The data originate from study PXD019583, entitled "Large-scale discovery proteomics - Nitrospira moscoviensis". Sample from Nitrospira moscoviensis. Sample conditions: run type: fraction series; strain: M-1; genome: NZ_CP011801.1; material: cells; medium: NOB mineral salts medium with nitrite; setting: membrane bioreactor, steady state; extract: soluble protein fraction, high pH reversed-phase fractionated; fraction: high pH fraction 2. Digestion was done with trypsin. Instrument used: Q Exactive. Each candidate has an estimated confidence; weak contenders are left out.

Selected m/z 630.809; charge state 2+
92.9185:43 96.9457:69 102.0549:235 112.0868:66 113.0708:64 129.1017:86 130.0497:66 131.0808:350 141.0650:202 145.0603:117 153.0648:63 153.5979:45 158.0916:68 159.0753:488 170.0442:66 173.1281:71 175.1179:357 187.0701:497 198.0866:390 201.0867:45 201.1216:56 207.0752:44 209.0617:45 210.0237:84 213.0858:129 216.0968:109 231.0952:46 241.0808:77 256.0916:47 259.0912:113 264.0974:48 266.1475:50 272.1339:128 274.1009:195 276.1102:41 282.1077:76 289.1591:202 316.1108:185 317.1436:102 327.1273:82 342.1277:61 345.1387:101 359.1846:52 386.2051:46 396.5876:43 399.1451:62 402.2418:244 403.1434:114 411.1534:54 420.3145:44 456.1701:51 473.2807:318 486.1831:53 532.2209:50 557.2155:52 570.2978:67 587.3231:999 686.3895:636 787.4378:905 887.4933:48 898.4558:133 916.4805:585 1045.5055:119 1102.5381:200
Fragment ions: 175.1179: y1 +R, 289.1591: y2 +N, 402.2418: y3 +L, 473.2807: y4 +A, 587.3231: y5 +N, 686.3895: y6 +V, 787.4378: y7 +T, 916.4805: y8 +E, 1102.5381: y10 +GE, 159.0753: b2 +AS, 216.0968: b3 +G, 345.1387: b4 +E, 158.0916: y1-NH3, 272.1339: y2-NH3, 570.2978: y5-NH3, 141.0650: b2-H2O, 198.0866: b3-H2O, 327.1273: b4-H2O, 456.1701: b5-H2O, 557.2155: b6-H2O, 131.0808: a2, 317.1436: a4, 145.0603: internal-SG, 173.1281: internal-TV-CO, 187.0701: internal-GE, 201.1216: internal-TV, 213.0858: internal-ET-H2O, 231.0952: internal-ET, 241.0808: internal-EE-H2O, 256.0916: internal-SGE-H2O, 259.0912: internal-EE, 274.1009: internal-SGE, 316.1108: internal-GEE, 403.1434: internal-SGEE, 102.0549: imm(E), 112.0868: imm(R-NH3)
Interpretation: ASGEETVNALNR, very high, 99%
Modifications: none | Molecular formula: C50H85N17O21 | Matched intensity: 83% | Bond coverage: 10 of 11 | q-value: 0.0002 | Protein: Protein SirB1 N-terminal domain-containing protein (NITMOv2_0469, A0A0K2G7K7) | Species: Nitrospira moscoviensis | Neutral mass: 1259.603 Da | Residues whose order the peaks leave open: A1-S2